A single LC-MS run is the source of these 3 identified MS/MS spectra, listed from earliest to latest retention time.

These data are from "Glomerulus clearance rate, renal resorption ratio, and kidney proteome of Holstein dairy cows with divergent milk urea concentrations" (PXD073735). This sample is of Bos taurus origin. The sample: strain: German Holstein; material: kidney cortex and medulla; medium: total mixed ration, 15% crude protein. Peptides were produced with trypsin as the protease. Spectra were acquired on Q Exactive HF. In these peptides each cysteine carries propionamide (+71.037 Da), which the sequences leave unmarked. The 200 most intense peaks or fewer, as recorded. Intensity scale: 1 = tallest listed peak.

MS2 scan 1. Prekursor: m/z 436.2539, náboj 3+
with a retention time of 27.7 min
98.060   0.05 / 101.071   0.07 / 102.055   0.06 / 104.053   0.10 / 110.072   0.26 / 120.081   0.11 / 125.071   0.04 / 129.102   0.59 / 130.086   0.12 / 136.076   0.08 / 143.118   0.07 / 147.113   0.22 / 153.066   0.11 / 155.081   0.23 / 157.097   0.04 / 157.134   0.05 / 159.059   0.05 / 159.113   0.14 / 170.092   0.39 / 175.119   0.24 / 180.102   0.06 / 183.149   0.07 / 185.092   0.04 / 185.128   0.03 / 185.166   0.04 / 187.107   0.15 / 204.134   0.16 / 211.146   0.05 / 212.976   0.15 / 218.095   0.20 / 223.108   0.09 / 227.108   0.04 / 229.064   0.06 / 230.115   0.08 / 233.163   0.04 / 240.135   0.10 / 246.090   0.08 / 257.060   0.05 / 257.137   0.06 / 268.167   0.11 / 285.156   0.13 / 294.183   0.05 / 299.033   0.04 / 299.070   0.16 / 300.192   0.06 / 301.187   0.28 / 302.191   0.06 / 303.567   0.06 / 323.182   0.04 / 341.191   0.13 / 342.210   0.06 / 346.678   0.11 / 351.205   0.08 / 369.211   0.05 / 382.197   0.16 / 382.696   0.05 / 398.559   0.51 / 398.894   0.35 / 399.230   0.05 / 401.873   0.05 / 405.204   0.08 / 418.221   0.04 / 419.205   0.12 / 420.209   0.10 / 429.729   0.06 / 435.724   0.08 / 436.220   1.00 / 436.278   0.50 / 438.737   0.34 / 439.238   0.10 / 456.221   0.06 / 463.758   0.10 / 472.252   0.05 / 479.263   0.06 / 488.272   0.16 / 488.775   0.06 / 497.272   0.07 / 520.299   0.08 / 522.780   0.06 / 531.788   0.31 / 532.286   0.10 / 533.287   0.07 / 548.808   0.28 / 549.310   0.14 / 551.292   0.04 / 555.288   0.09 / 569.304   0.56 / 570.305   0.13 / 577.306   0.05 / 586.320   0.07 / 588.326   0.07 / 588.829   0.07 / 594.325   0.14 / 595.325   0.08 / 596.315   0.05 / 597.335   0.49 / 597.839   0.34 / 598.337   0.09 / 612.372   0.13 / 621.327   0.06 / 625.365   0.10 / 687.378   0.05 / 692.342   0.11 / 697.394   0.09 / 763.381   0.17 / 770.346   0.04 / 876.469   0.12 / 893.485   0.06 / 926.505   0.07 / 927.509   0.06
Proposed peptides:
  IPGLTQKPGNPGK [high]
Modified residues: none
Calculated mass: 1305.7405 Da
Bond coverage: 10 of 12
From protein: Solute carrier family 13 member 2 (SLC13A2, A0AAA9TIC9)
Taxon: Bos taurus
Fragment matches: [(101.07, "imm Q"), (129.10, "y_1-H2O"), (130.09, "y_1-NH3"), (147.11, "y_1"), (183.15, "a_2"), (187.11, "y_2-NH3"), (204.13, "y_2"), (211.15, "b_2"), (268.17, "b_3"), (285.16, "y_6++"), (301.19, "y_3"), (302.19, "y_3 M+1"), (369.21, "PGLT internal"), (398.56, "y_12+++"), (398.89, "y_12+++ M+1"), (399.23, "y_12+++ M+2"), (463.76, "y_9++"), (472.25, "y_5"), (497.27, "PGLTQ internal"), (520.30, "y_10++"), (548.81, "y_11++"), (549.31, "y_11++ M+1"), (569.30, "y_6"), (570.31, "y_6 M+1"), (588.33, "y_12-H2O++"), (588.83, "y_12-H2O++ M+1"), (597.34, "y_12++"), (597.84, "y_12++ M+1"), (598.34, "y_12++ M+2"), (625.37, "PGLTQK internal"), (697.39, "y_7"), (926.51, "y_9"), (927.51, "y_9 M+1")]

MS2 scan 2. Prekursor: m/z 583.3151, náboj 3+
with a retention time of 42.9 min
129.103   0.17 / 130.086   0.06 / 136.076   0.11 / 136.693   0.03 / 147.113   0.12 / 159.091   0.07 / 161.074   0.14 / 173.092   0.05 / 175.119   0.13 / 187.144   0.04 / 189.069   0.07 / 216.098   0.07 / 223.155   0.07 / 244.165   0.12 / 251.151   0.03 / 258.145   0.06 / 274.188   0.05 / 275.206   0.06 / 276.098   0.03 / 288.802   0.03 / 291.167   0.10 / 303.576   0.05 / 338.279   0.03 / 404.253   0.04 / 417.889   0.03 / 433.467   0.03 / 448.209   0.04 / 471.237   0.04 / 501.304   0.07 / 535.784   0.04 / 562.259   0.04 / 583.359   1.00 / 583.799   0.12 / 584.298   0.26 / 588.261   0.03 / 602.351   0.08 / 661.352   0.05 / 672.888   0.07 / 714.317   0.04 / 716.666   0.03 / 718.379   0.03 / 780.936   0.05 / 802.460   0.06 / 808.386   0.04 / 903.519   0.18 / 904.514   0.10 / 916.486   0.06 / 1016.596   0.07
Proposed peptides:
  GMSQTNLITTVTPEKK [high]
Modified residues: none
Calculated mass: 1746.9186 Da
Bond coverage: 11 of 15
From protein: Protein 4.1 (EPB41L3, E1B7S3)
Taxon: Bos taurus
Fragment matches: [(129.10, "y_1-H2O"), (130.09, "y_1-NH3"), (147.11, "y_1"), (161.07, "a_2"), (189.07, "b_2"), (251.15, "y_4++"), (275.21, "y_2"), (276.10, "b_3"), (404.25, "y_3"), (501.30, "y_4"), (602.35, "y_5"), (672.89, "y_12++"), (714.32, "b_7-H2O"), (802.46, "y_7"), (903.52, "y_8"), (1016.60, "y_9")]

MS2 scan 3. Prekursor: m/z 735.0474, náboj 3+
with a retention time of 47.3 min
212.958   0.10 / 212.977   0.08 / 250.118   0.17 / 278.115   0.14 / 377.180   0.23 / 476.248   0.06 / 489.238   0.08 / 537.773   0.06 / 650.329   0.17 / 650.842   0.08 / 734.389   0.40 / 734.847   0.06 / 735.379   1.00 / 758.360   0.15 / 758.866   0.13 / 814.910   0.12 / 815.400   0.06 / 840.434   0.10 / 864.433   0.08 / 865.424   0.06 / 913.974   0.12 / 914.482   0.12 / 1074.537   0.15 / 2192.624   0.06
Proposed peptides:
  NYVVVLSEGPAPHAGSGPAGPAR [fairly high]
Modified residues: none
Calculated mass: 2202.1182 Da
Bond coverage: 8 of 22
From protein: NCK adaptor protein 2 (NCK2, F6QSD9)
Taxon: Bos taurus
Fragment matches: [(250.12, "a_2"), (278.12, "b_2"), (377.18, "b_3"), (476.25, "b_4"), (537.77, "y_12++"), (650.33, "y_15++"), (758.36, "y_17++"), (758.87, "y_17++ M+1"), (814.91, "y_18++"), (840.43, "y_10"), (864.43, "y_19++"), (913.97, "y_20++"), (914.48, "y_20++ M+1"), (1074.54, "y_12")]